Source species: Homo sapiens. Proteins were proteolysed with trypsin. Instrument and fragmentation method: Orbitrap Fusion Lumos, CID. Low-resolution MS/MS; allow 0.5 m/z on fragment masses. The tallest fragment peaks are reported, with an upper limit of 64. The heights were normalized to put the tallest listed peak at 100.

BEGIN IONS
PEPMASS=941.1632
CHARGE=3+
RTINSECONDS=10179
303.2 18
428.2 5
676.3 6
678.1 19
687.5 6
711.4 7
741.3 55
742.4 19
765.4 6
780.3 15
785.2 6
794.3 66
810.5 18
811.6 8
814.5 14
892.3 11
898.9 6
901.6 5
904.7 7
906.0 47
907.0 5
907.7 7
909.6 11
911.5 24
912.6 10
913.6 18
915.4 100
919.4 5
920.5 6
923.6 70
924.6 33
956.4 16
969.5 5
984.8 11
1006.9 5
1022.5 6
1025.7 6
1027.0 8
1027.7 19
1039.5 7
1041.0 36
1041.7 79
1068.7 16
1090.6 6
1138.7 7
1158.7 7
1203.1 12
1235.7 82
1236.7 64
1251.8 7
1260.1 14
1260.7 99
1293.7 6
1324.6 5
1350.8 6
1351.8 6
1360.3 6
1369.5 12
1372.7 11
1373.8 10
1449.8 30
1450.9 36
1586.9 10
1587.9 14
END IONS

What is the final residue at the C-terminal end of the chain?
R (arginine).

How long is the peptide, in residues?
It has 23 residues.

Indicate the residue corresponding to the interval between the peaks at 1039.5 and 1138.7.
gap=99.2; residue=valine (V); residue mass=99.1

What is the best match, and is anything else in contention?
- [+229.1629]-YNGFVLPC[+57.0215]LGVHPVQGLPPEDQR	very strong, 99%

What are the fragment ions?
y2 = 303.2, b4 = 711.4, y6 = 741.3, y6 13C = 742.4, b12++ = 794.3, b5 = 810.5, b5 13C = 811.6, b14++ or y16-H2O++ = 892.3, y16++ = 901.6, y8 = 911.5, y8 13C = 912.6, b6 = 923.6, b6 13C = 924.6, b15++ = 956.4, b16++ = 984.8, y9-NH3 = 1022.5, y9 = 1039.5, b17++ = 1041.0, y10 = 1138.7, b20++ = 1203.1, y11 = 1235.7, y11 13C = 1236.7, b21++ = 1260.1, b9 = 1293.7, b10 = 1350.8, b10 13C = 1351.8, y12 = 1372.7, y12 13C = 1373.8, b11 = 1449.8, b12 = 1586.9

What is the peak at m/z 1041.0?
m/z 1041.0 corresponds to b17++, i.e. the first 17 residues (YNGFVLPCLGVHPVQGL), charge 2+.

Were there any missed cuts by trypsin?
Zero missed sites.

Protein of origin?
Deoxyribonuclease TATDN3 (TATDN3, Q17R31), residues 59 to 81.

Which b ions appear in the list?
b4, b5, b6, b9, b10, b11, b12, b15, b16, b17, b20 and b21.